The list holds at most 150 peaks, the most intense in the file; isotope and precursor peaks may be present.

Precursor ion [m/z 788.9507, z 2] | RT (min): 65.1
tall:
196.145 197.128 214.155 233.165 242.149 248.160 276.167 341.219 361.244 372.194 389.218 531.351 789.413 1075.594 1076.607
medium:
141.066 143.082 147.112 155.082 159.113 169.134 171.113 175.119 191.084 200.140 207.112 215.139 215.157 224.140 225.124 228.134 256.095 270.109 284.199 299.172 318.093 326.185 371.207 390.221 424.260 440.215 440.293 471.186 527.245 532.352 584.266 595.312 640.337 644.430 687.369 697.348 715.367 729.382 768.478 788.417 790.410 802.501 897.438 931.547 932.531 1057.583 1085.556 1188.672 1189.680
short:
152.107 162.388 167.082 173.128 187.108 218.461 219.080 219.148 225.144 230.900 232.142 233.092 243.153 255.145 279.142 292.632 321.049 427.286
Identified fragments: y1 (147.11) | internal IG (171.11) | internal TI-H2O (197.13) | a2 (214.16) | internal TI (215.14) | a2 13C (215.16) | b2-H2O (224.14) | b2-NH3 (225.12) | b2-H2O 13C (225.14) | b2 (242.15) | b2 13C (243.15) | y2 (248.16) | internal IGI (284.20) | y3 (361.24) | b3-H2O (371.21) | b3-NH3 (372.19) | b3 (389.22) | b3 13C (390.22) | y5 (531.35) | y5 13C (532.35) | y6 (644.43) | y8 (802.50) | y9 (931.55) | y11-H2O (1057.58) | y11 (1075.59) | y11 13C (1076.61) | b11-H2O (1085.56) | y12 (1188.67) | y12 13C (1189.68)
Rank 1: QLFIGSEGTIGIITK
Assignment confidence: high
Could also be: -
Mods: none; Calculated mass: 1575.8872 Da; Share of listed intensity explained: 52%; Cleavages seen: 10 of 14; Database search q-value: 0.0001; Protein: D-2-hydroxyglutarate dehydrogenase, mitochondrial (MMYC01_201184, A0A175WFG8); Position in protein: 272-286; Order taken from the database: Q1-L2, G5-S6, G8-T9, G11-I12

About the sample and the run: Material from Madurella mycetomatis was analysed. The sample: strain: MM55; material: mycelia; treatment: iron limitation; time: 7 days; medium: iron-deplete yeast nitrogen base with glucose and glutamine, pH 6.5; extract: SDS lysate, FASP tryptic digest. The digesting enzyme was trypsin. Acquisition: HCD on Q Exactive.